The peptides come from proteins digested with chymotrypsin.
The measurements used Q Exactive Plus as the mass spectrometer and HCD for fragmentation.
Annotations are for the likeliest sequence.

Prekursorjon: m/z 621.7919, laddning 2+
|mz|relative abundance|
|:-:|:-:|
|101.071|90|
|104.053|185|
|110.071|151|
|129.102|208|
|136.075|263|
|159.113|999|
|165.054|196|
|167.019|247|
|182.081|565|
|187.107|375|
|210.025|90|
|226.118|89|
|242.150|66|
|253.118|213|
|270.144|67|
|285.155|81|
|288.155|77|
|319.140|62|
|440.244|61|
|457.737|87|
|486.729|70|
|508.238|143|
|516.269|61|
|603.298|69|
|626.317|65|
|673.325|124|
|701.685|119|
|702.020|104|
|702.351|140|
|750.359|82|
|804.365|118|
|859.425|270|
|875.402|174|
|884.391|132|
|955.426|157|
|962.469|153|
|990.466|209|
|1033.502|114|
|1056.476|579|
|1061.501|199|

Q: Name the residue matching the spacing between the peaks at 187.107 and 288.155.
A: Taking the difference yields 101.048, in agreement with threonine (T), residue mass 101.048.

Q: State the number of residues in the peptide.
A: Length: 11 residues.

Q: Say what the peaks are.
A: y1 = 182.081, y2 = 253.118, y7 = 884.391, y8 = 955.426, y9 = 1056.476, b2 = 187.107, b3 = 288.155, b8 = 859.425, b9 = 990.466, b10 = 1061.501, b3-H2O = 270.144, b9-H2O(2+) = 486.729, a2 = 159.113, a9 = 962.469, a10 = 1033.502, imm. M = 104.053, imm. Y = 136.075

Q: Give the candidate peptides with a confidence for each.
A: SVTATRENMAY
Confidence in the match: 0.99
Competing matches: none in contention

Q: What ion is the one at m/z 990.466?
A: It is b9 at m/z 990.466: the first 9 residues (SVTATRENM), charge 1+.

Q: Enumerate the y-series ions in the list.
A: y1, y2, y7, y8 and y9.

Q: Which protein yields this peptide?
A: Cytochrome b-c1 complex subunit 2, mitochondrial (UQCRC2, P22695), residues 111 to 121.